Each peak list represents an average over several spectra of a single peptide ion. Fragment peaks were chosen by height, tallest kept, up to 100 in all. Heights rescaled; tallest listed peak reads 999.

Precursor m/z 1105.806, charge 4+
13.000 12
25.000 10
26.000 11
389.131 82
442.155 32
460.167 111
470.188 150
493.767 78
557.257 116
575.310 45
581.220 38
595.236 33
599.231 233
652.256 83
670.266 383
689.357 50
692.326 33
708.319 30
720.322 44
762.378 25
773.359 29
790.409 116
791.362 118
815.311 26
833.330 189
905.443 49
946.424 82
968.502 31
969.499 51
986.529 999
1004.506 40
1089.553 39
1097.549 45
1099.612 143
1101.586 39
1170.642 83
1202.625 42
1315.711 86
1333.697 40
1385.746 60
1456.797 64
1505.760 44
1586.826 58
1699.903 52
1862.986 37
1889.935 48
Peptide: Q[Gln->pyro-Glu]VSGDEAYLEAAPLAELHAPAGMILPVTSGN[Deamidated]YAIPVTNGSGAVGK (confidence 0.90)
Formula: C196H307N49O65S
Theoretical neutral mass: 4419.1944 Da
Matched intensity: 74%
Bond coverage: 13 of 44
Stretches of unproven order: Q1-D5, E10-S29, G30-N31, P35-V36, G39-K45
Assignments: 575.310: y7, 689.357: y8, 790.409: y9, 986.529: y11, 493.767: y11^2+, 1099.612: y12, 1170.642: y13, 1333.697: y14, 1505.760: y16, 470.188: b5, 599.231: b6, 670.266: b7, 833.330: b8, 946.424: b9, 969.499: y11-NH3, 1315.711: y14-H2O, 581.220: b6-H2O, 652.256: b7-H2O, 815.311: b8-H2O, 389.131: int. SGDE, 557.257: int. PVTSGN[Deamidated]

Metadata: Origin (species): Escherichia coli. Ion dissociation was performed by HCD.